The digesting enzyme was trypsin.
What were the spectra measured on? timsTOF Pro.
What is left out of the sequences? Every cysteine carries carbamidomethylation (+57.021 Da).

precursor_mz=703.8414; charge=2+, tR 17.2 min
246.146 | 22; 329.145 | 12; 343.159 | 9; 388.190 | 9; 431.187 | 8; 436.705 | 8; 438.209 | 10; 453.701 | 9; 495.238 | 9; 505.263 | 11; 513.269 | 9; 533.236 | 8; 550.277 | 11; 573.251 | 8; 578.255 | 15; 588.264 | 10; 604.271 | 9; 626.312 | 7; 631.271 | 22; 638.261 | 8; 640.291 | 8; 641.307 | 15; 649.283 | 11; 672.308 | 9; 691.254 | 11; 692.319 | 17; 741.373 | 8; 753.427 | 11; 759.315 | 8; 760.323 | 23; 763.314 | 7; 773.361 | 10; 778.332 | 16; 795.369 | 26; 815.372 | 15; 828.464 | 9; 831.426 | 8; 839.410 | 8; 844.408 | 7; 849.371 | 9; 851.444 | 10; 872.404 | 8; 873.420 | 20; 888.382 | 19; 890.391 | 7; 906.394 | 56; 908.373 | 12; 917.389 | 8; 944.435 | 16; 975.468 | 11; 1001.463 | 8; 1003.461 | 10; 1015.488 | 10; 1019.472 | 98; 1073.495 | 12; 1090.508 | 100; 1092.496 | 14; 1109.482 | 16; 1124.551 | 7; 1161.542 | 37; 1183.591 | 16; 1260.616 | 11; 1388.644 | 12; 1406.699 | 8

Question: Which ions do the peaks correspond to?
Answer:
ion	m/z
y2 +VQ	246.146
b6	578.255
b7 +A	649.283
b8 +E	778.332
b9 +Q	906.394
b10 +L	1019.472
b11 +A	1090.508
b12 +A	1161.542
b13 +V	1260.616
y7-NH3	741.373
b7-H2O	631.271
b8-H2O	760.323
b9-H2O	888.382
b10-H2O	1001.463
b11-NH3	1073.495
QAE internal	329.145

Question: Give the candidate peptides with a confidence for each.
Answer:
* FASGSQAEQLAAVQ	confident

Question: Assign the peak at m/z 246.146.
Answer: The annotation at m/z 246.146 is y2, which stands for the last 2 residues (VQ), charge 1+.

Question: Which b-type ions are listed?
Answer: b6, b7, b8, b9, b10, b11, b12 and b13.

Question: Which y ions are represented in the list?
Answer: y2.

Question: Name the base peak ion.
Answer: Identity of m/z 1090.508: b11 - the first 11 residues (FASGSQAEQLA), charge 1+.